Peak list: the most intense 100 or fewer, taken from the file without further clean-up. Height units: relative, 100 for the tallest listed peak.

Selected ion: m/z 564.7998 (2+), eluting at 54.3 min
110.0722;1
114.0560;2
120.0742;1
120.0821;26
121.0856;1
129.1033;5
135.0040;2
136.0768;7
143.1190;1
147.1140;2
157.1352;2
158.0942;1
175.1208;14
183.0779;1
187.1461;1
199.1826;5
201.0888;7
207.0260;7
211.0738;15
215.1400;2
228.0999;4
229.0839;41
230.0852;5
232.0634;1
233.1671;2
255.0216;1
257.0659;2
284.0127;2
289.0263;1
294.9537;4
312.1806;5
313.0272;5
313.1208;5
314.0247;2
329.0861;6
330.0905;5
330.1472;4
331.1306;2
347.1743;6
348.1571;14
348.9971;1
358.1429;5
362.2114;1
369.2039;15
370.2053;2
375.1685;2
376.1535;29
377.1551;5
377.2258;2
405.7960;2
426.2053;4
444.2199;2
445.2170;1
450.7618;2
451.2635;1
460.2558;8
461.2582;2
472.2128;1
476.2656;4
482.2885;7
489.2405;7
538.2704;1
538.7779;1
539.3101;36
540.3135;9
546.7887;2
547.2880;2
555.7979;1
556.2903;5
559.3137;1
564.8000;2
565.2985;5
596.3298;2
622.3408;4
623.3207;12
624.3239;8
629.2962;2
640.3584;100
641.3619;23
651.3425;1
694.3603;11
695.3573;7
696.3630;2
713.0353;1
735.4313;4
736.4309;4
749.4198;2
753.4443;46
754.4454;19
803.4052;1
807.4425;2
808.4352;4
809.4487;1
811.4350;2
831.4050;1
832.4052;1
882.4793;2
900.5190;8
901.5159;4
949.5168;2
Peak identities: 110.0722 = H immonium | 120.0821 = F immonium | 121.0856 = F immonium M+1 | 158.0942 = y1-NH3 | 175.1208 = y1 | 187.1461 = int LT-CO | 215.1400 = int LT | 312.1806 = y2 | 362.2114 = int FLT | 369.2039 = y3 | 370.2053 = y3 M+1 | 377.2258 = y7^2+ | 450.7618 = y8^2+ | 451.2635 = y8^2+ M+1 | 482.2885 = y4 | 539.3101 = y5 | 540.3135 = y5 M+1 | 555.7979 = parent-H2O^2+ | 556.2903 = parent-NH3^2+ | 640.3584 = y6 | 641.3619 = y6 M+1 | 735.4313 = y7-H2O | 753.4443 = y7 | 754.4454 = y7 M+1 | 900.5190 = y8 | 901.5159 = y8 M+1
Match: GGNFLTGLGHR (0.90)
Modifications: none
Elemental formula: C49H77N17O14
Calculated mass: 1127.5836 Da
Precursor error: +1.3 ppm
Bond coverage: 8 of 10
Neutral mass: 1127.585 Da

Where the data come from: Source organism: Homo sapiens. Precursors were fragmented using HCD.